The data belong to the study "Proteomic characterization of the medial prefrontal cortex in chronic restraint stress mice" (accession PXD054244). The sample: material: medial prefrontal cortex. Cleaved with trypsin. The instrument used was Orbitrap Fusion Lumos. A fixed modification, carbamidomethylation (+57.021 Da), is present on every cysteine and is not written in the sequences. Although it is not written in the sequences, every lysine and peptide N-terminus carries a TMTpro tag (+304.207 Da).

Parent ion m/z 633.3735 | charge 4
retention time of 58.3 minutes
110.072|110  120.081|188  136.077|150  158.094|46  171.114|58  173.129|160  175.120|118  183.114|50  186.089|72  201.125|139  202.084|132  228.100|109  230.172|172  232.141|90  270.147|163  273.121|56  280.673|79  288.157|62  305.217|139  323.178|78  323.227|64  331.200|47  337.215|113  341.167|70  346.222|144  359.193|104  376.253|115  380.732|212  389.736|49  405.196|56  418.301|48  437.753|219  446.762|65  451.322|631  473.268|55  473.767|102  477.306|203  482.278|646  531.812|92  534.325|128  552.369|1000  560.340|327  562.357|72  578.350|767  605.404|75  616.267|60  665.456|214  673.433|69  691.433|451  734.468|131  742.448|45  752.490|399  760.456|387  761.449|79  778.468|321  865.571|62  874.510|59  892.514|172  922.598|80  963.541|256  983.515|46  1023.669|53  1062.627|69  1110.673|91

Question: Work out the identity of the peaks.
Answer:
* 451.322 = y(1)
* 552.369 = y(2)
* 665.456 = y(3)
* 752.490 = y(4)
* 865.571 = y(5)
* 922.598 = y(6)
* 1110.673 = y(8)
* 376.253 = b(1)
* 477.306 = b(2)
* 578.350 = b(3)
* 691.433 = b(4)
* 778.468 = b(5)
* 892.514 = b(6)
* 963.541 = b(7)
* 1062.627 = b(8)
* 734.468 = y(4)-18
* 560.340 = b(3)-18
* 673.433 = b(4)-18
* 760.456 = b(5)-18
* 874.510 = b(6)-18
* 158.094 = int. NA-28
* 171.114 = int. AV
* 173.129 = int. LS-28
* 183.114 = int. LS-18
* 186.089 = int. NA
* 201.125 = int. LS
* 202.084 = int. SN
* 270.147 = int. SSL-18
* 273.121 = int. SNA
* 288.157 = int. SSL
* 359.193 = int. SSLA
* 305.217 = whole tag

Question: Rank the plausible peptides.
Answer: ATTLSNAVSSLASTGLSLTK, probability 99%

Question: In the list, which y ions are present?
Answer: y1, y2, y3, y4, y5, y6 and y8.

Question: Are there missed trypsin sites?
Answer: The peptide contains none.

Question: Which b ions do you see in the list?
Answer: b1, b2, b3, b4, b5, b6, b7 and b8.